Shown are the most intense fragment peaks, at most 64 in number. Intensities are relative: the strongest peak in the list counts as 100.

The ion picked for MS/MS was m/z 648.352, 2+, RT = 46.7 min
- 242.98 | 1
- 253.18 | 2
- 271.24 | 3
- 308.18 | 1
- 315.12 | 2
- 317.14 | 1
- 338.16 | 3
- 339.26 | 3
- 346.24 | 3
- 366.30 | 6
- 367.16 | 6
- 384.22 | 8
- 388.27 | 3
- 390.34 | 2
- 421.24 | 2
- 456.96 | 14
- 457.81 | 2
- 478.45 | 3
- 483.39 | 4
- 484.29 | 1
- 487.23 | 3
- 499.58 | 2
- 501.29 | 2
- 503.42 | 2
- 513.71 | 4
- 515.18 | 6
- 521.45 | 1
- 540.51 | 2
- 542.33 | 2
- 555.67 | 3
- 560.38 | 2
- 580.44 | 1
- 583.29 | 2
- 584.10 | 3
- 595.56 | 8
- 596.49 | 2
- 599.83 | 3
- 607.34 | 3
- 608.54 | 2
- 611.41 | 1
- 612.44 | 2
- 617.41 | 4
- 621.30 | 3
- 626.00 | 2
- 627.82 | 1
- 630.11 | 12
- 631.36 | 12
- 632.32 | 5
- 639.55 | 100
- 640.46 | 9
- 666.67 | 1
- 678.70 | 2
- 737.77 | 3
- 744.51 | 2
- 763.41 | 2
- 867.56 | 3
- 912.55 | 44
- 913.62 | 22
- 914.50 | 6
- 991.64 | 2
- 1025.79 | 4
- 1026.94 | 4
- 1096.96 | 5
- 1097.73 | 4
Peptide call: QAALPANDPITGK
Assignment confidence: very strong, 99%
Modifications: none; Elemental formula: C56H94N16O19; Monoisotopic mass: 1294.6881 Da; Intensity explained: 61%; Bonds covered: 5 of 12; Organism: Bacillus subtilis
Interpreted peaks: 271.24 is b3 | 366.30 is b4-H2O | 367.16 is b4-NH3 | 384.22 is b4 | 456.96 is y9++ | 515.18 is y5 | 630.11 is y6 | 639.55 is parent-H2O++ | 763.41 is b8-H2O | 912.55 is y9 | 913.62 is y9 isotope | 991.64 is b10 | 1025.79 is y10

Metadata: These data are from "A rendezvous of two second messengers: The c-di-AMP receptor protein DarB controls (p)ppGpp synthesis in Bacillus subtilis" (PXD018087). The sample was prepared from Bacillus subtilis subsp. subtilis str. 168. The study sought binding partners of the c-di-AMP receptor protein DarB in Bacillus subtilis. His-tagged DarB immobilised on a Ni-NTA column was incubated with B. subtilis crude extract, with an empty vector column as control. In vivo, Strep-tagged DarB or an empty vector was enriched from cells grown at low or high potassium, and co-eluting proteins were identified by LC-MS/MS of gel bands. Conditions of this sample: strain: 168; material: affinity pull-down eluate; extract: SDS-PAGE gel band, in-gel trypsin digest. Cleavage enzyme: trypsin. The fragments were produced by CID. Fragment m/z values are accurate only to about 0.5.